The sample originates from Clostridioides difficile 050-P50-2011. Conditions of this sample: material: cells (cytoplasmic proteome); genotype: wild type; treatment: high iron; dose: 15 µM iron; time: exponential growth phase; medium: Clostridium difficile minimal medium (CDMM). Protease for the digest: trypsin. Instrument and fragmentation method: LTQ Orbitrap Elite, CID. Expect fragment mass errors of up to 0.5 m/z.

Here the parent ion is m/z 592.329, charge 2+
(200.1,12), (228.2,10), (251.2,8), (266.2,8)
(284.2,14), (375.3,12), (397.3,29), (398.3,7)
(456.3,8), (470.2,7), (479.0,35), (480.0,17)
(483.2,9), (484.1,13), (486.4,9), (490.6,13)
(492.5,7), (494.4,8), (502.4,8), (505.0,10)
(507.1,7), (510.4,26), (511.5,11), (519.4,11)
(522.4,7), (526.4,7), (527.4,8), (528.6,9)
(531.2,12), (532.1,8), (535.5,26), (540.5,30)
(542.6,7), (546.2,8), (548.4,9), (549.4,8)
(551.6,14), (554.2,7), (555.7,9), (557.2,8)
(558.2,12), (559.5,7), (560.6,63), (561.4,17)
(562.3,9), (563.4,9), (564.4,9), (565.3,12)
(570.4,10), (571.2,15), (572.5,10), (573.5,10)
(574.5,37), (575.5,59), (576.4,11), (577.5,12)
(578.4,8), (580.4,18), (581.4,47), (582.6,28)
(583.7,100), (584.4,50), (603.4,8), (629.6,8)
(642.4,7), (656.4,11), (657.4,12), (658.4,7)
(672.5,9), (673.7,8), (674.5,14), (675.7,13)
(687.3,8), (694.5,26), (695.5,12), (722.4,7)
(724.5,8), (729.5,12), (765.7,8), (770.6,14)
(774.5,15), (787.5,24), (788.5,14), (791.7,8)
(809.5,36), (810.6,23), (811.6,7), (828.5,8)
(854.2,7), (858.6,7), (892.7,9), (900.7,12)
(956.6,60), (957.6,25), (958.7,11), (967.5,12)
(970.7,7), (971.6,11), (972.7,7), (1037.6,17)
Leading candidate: NLM[Oxidation]DLAIIHK
P(correct): 99%
Other candidates: none close
Chemical formula: C52H90N14O15S | Calculated mass: 1182.6431 Da
Peak annotations: 583.7 = precursor-H2O++, 956.6 = y8, 581.4 = y5, 809.5 = y7, 479.0 = y8++, 397.3 = y3, 535.5 = y9++, 510.4 = y4, 694.5 = y6, 957.6 = y8 isotope, 787.5 = b7, 810.6 = y7 isotope, 1037.6 = b9, 284.2 = y2, 788.5 = b7 isotope, 375.3 = b3, 695.5 = y6 isotope, 200.1 = a2, 511.5 = y4 isotope, 656.4 = b6-H2O, 228.2 = b2, 603.4 = b5, 266.2 = y2-H2O, 398.3 = y3 isotope